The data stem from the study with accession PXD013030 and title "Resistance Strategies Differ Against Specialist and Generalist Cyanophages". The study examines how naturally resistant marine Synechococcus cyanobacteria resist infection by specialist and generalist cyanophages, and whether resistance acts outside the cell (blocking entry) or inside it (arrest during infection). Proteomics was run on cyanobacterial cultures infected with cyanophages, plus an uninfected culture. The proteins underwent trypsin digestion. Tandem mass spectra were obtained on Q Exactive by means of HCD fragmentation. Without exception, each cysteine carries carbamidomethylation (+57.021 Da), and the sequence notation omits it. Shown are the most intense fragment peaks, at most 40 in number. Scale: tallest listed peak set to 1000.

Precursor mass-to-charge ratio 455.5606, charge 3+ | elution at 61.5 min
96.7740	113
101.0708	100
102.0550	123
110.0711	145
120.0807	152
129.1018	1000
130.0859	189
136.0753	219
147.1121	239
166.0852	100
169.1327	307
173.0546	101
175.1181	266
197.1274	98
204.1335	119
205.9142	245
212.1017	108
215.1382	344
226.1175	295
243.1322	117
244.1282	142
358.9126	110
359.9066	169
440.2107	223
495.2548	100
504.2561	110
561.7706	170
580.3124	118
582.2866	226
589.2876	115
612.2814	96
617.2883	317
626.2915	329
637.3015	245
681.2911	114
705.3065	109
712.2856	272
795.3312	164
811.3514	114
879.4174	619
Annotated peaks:
m/z 102.06: immonium E
m/z 129.10: y1-18
m/z 130.09: y1-17
m/z 136.08: immonium Y
m/z 147.11: y1
m/z 215.14: a2
m/z 243.13: b2
m/z 440.21: y9^2+
m/z 495.25: y5
m/z 504.26: y10^2+
m/z 561.77: y11^2+
m/z 582.29: y6
m/z 617.29: y12-18^2+
m/z 626.29: y12^2+
m/z 879.42: y9
Interpretation: LEDKPAESGGYAK - very high
Molecular formula: C59H93N15O22; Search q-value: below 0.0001; Precursor neutral mass: 1363.660 Da; Order taken from the database: P5-E7, G9-A12